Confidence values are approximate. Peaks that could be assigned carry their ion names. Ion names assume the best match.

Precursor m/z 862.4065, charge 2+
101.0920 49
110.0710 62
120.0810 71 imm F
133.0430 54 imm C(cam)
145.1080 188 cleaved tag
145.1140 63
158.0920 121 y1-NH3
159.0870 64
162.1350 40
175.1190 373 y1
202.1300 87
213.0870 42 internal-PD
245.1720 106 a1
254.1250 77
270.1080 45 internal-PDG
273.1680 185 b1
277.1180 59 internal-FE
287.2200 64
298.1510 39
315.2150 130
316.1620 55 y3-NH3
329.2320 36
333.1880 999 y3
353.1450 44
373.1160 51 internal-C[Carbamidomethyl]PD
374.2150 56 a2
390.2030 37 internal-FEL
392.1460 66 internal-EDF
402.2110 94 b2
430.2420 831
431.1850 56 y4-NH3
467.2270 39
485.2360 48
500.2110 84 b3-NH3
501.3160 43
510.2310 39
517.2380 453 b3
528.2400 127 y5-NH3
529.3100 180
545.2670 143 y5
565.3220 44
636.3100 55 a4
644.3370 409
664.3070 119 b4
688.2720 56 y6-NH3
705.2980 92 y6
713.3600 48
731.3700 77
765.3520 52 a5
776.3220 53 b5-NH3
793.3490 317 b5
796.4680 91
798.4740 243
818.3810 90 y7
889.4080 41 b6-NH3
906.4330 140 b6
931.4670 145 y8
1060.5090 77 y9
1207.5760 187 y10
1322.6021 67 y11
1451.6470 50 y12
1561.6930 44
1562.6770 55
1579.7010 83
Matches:
- [iTRAQ4plex]-QEDFELLC[Carbamidomethyl]PDGTR - 0.99
Modified residues: an iTRAQ 4-plex tag on the N-terminus and carbamidomethylation on C8
Error: -1.2 ppm
Share of listed intensity explained: 62%
Cleavages seen: 10 of 12
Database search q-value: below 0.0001
Observed mass: 1722.798 Da

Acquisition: The sample comes from Mus musculus. Experimental condition: material: sperm; itraq mix: Cmtm4 knockout and wild type. The proteins were cleaved with trypsin. What were the spectra measured on? Q Exactive.